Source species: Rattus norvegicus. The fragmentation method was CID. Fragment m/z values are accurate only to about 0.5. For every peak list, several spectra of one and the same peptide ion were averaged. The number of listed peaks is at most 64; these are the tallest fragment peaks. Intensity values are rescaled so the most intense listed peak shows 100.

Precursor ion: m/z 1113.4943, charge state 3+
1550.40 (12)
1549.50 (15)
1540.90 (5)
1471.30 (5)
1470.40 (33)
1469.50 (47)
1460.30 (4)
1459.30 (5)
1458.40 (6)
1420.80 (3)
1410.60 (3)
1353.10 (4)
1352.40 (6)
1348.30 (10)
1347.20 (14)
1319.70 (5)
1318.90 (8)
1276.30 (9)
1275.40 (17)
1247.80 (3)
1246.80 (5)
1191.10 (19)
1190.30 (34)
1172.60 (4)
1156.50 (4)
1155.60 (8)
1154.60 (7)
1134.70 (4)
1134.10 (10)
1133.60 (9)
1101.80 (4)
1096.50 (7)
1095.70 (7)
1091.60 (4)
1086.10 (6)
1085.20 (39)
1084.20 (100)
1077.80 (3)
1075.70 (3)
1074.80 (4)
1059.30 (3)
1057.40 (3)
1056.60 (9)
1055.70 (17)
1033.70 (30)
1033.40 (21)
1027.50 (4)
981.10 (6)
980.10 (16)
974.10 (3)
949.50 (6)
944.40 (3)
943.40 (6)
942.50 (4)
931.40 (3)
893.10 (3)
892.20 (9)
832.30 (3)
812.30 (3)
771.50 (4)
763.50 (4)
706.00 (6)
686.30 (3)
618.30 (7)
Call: QIC[+57.0215]PFGSGIIVGPDDSAVDMDEC[+57.0215]KEPDVC[+57.0215]K (prob. 99%)
Modifications: carbamidomethylation on C3, carbamidomethylation on C23 and carbamidomethylation on C29; Formula: C139H220N36O51S4; Share of listed intensity explained: 55%; Stretches of unproven order: Q1-I2, P13-D14, S16-D19, M20-E25, P26-K30
Explained peaks:
1550.40 (12) "?"
1549.50 (15) "y28++"
1540.90 (5) "?"
1471.30 (5) "?"
1470.40 (33) "?"
1469.50 (47) "y27++"
1460.30 (4) "?"
1459.30 (5) "?"
1458.40 (6) "?"
1420.80 (3) "y26++"
1410.60 (3) "y11"
1353.10 (4) "?"
1352.40 (6) "?"
1348.30 (10) "?"
1347.20 (14) "y25++"
1319.70 (5) "?"
1318.90 (8) "y24++"
1276.30 (9) "?"
1275.40 (17) "y23++"
1247.80 (3) "?"
1246.80 (5) "y22++"
1191.10 (19) "?"
1190.30 (34) "y21++"
1172.60 (4) "b11"
1156.50 (4) "b11-NH3 M+1"
1155.60 (8) "b11-NH3"
1154.60 (7) "b11-H2O"
1134.70 (4) "?"
1134.10 (10) "?"
1133.60 (9) "y20++"
1101.80 (4) "?"
1096.50 (7) "?"
1095.70 (7) "?"
1091.60 (4) "?"
1086.10 (6) "?"
1085.20 (39) "?"
1084.20 (100) "y19++"
1077.80 (3) "?"
1075.70 (3) "?"
1074.80 (4) "?"
1059.30 (3) "?"
1057.40 (3) "?"
1056.60 (9) "?"
1055.70 (17) "y18++"
1033.70 (30) "?"
1033.40 (21) "y28+++"
1027.50 (4) "?"
981.10 (6) "?"
980.10 (16) "y27+++"
974.10 (3) "?"
949.50 (6) "y16++"
944.40 (3) "b9-NH3 M+1"
943.40 (6) "b9-NH3"
942.50 (4) "b9-H2O"
931.40 (3) "?"
893.10 (3) "?"
892.20 (9) "y15++"
832.30 (3) "?"
812.30 (3) "?"
771.50 (4) "?"
763.50 (4) "?"
706.00 (6) "?"
686.30 (3) "b6-NH3"
618.30 (7) "y5"